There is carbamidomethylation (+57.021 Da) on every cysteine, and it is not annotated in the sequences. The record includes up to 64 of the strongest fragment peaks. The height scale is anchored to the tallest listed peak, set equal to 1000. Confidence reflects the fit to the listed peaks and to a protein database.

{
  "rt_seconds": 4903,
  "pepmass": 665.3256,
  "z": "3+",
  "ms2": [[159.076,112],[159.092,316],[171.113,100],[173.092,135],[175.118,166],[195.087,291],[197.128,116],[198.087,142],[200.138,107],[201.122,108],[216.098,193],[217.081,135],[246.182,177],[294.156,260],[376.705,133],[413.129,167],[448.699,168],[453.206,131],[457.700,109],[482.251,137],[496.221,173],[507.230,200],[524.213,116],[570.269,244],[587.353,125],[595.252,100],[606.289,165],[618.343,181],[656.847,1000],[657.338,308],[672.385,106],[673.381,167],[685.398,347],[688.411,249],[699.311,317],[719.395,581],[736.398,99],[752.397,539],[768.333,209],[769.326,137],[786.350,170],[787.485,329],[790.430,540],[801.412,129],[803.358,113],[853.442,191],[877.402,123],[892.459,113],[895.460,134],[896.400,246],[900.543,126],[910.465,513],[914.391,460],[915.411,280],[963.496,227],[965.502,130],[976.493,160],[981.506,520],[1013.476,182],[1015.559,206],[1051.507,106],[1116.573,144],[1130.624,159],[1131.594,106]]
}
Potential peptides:
1. GHVFEESQVAGTP(ox)M(ox)FVVK (confidence 0.70)
Identified fragments: 752.397 (y6); 981.506 (y9); 910.465 (y8); 914.391 (b8); 699.311 (b6); 195.087 (b2); 294.156 (b3); 896.400 (b8-H2O); 570.269 (b5); 963.496 (y9-H2O); 768.333 (b7-H2O); 507.230 (b9 2+); 853.442 (y7); 1013.476 (b9); 246.182 (y2); 786.350 (b7); 448.699 (b8-H2O 2+); 482.251 (y9-H2O 2+); 376.705 (y6 2+); 892.459 (y8-H2O); 457.700 (b8 2+)

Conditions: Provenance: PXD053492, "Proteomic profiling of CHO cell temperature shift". Sample source (organism): Cricetulus griseus. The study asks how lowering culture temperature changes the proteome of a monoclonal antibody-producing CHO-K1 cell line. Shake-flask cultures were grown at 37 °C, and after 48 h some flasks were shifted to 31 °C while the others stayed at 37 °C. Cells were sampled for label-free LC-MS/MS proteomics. Conditions of this sample: strain: CHO-K1 (monoclonal antibody producing); material: cells; medium: SFM-II; treatment: temperature shift to 31 °C. Proteins were proteolysed with trypsin. Acquired on Orbitrap Eclipse with HCD.